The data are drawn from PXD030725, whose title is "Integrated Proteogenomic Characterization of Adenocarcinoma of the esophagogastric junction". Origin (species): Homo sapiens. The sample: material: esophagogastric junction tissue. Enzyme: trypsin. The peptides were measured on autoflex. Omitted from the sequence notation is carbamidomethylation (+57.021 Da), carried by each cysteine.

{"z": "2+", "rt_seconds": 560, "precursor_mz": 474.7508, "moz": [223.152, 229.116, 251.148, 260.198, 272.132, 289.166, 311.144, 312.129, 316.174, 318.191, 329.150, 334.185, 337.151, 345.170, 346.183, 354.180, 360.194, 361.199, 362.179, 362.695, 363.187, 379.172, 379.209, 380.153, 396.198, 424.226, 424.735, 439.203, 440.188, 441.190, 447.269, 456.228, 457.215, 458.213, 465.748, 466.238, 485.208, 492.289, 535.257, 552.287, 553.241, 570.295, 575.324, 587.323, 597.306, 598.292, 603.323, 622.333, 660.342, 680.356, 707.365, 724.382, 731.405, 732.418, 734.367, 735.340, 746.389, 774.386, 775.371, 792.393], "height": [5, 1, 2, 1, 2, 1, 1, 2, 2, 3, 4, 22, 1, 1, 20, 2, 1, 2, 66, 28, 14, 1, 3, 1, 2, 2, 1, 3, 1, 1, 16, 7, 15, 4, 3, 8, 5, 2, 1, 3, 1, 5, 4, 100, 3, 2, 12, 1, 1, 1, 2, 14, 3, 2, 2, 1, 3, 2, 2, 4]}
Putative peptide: (pyro)-ELHIQGNR - 75%
Precursor neutral mass: 947.487 Da
Fragment annotation: 223.152 is int. LH-CO; 251.148 is int. LH; 272.132 is y2-NH3; 334.185 is a3; 346.183 is y3; 354.180 is y6-NH3++; 362.179 is b3; 362.695 is y6++; 379.209 is int. HIQ; 456.228 is y4-H2O; 457.215 is y4-NH3; 465.748 is prec-H2O++; 466.238 is prec-NH3++; 492.289 is int. LHIQ; 570.295 is y5-NH3; 575.324 is a5; 587.323 is y5; 603.323 is b5; 660.342 is b6; 724.382 is y6; 746.389 is a7; 774.386 is b7